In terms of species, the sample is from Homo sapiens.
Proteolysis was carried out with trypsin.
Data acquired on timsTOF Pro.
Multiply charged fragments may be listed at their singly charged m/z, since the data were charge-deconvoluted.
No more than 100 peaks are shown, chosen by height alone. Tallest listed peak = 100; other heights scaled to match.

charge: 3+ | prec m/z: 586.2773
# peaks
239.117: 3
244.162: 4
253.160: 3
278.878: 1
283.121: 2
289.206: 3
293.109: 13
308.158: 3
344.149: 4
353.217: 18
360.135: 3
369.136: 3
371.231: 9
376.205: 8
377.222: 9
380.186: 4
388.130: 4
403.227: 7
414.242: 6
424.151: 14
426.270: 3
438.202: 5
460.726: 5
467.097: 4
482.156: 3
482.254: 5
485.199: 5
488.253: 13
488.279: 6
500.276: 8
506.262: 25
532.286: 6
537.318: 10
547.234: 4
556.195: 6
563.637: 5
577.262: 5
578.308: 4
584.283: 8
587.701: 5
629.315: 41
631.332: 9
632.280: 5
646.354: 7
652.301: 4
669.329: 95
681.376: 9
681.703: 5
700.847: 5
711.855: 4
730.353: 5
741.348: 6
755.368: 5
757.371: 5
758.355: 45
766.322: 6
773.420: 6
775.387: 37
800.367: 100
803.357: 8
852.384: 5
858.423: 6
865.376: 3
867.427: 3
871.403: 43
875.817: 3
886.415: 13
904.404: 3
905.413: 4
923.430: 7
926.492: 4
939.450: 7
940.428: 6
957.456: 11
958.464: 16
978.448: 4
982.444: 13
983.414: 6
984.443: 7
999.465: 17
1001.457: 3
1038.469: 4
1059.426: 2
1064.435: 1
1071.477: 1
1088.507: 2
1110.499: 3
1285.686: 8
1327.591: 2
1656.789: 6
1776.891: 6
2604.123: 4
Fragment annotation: 377.22 y(3) +MVK, 506.26 y(4) +E, 669.33 y(5) +Y, 800.37 y(6) +M, 871.40 y(7) +A, 999.47 y(8) +Q, 371.23 b(3) +KLE, 500.28 b(4) +E, 629.32 b(5) +E, 758.36 b(6) +E, 886.42 b(7) +Q, 957.46 b(8) +A, 1088.51 b(9) +M, 488.25 y(4)-18, 652.30 y(5)-17, 982.44 y(8)-17, 1110.50 y(9)-18, 353.22 b(3)-18, 482.25 b(4)-18, 939.45 b(8)-18, 940.43 b(8)-17, 1071.48 b(9)-17, 858.42 a(7), 424.15 int(MYE)
Top candidate: KLEEEEQAMYEMVK
Match confidence: very high, 99%
Not ruled out: none close
Calculated monoisotopic mass: 1755.8059 Da; Mass error: +2.4 ppm; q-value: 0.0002